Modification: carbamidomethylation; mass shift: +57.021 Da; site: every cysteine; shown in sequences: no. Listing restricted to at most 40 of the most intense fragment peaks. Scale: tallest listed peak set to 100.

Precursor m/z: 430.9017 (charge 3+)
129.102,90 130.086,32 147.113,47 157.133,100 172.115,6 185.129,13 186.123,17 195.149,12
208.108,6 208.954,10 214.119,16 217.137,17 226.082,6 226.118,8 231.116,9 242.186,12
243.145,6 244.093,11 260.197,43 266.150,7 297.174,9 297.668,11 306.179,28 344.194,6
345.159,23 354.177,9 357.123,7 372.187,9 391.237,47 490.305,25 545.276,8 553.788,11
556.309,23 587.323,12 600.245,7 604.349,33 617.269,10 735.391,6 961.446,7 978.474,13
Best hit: AIKNEMNVMLK 0.99
Chemical formula: C55H99N15O16S2
Calculated monoisotopic mass: 1289.6836 Da
Mass error: -0.2 ppm
Share of listed intensity explained: 82%
Protein: Inositol monophosphatase 1 (IMPA1, P29218)
Residues: 26-36
Organism: Homo sapiens
Neutral mass: 1289.683 Da
Residues the ladder does not order: A1-I2, N4-E5
Annotated peaks:
129.102,90 [y1-H2O] 130.086,32 [y1-NH3] 147.113,47 [y1] 157.133,100 [a2] 172.115,6 [none] 185.129,13 [b2] 186.123,17 [int(NV-CO)] 195.149,12 [none]
208.108,6 [none] 208.954,10 [none] 214.119,16 [int(NV)] 217.137,17 [none] 226.082,6 [int(NE-H2O)] 226.118,8 [none] 231.116,9 [int(VM)] 242.186,12 [y2-H2O]
243.145,6 [int(KN)] 244.093,11 [int(NE)] 260.197,43 [y2] 266.150,7 [none] 297.174,9 [none] 297.668,11 [none] 306.179,28 [none] 344.194,6 [none]
345.159,23 [int(MNV)] 354.177,9 [int(KNE-H2O)] 357.123,7 [none] 372.187,9 [int(KNE)] 391.237,47 [y3] 490.305,25 [y4] 545.276,8 [y9-NH3²⁺] 553.788,11 [y9²⁺]
556.309,23 [b5] 587.323,12 [y5-NH3] 600.245,7 [none] 604.349,33 [y5] 617.269,10 [none] 735.391,6 [y6] 961.446,7 [y8-NH3] 978.474,13 [y8]

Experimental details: Sample source (organism): Homo sapiens. Fragmentation mode: HCD.